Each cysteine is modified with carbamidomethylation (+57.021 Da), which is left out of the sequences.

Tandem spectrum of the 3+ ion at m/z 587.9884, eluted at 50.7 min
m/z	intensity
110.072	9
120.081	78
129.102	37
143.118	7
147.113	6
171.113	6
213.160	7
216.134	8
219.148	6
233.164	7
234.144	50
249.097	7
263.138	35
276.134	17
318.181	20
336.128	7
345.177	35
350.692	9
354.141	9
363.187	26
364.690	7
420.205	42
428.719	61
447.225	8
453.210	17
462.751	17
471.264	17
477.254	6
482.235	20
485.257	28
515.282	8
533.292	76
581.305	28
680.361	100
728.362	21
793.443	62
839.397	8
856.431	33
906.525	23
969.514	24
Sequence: KSEHVFQILFGIESK
Confidence: 99%
Competing matches: none
Calculated mass: 1760.9461 Da
Mass error: -1.6 ppm
Intensity explained: 87%
Bonds covered: 12 of 14
Protein match: RWD domain-containing protein 2A (RWDD2A, Q9UIY3)
Protein positions: 274-288
Order not fixed by the main ion series: K1-S2, G11-I12
Peak assignments: 110.072 = immonium H | 120.081 = immonium F | 129.102 = y1-H2O | 143.118 = GI-CO internal | 147.113 = y1 | 171.113 = GI internal | 216.134 = b2 | 234.144 = y2 | 276.134 = FQ internal | 318.181 = LFG internal | 336.128 = SEH-H2O internal | 345.177 = b3 | 354.141 = SEH internal | 363.187 = y3 | 364.690 = b6^2+ | 420.205 = b7-NH3^2+ | 428.719 = b7^2+ | 447.225 = FGIE internal | 453.210 = SEHV internal | 482.235 = b4 | 485.257 = b8^2+ | 515.282 = y5-H2O | 533.292 = y5 | 581.305 = b5 | 680.361 = y6 | 793.443 = y7 | 839.397 = b7-NH3 | 856.431 = b7 | 906.525 = y8 | 969.514 = b8

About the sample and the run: Organism: Homo sapiens. The fragmentation method was HCD.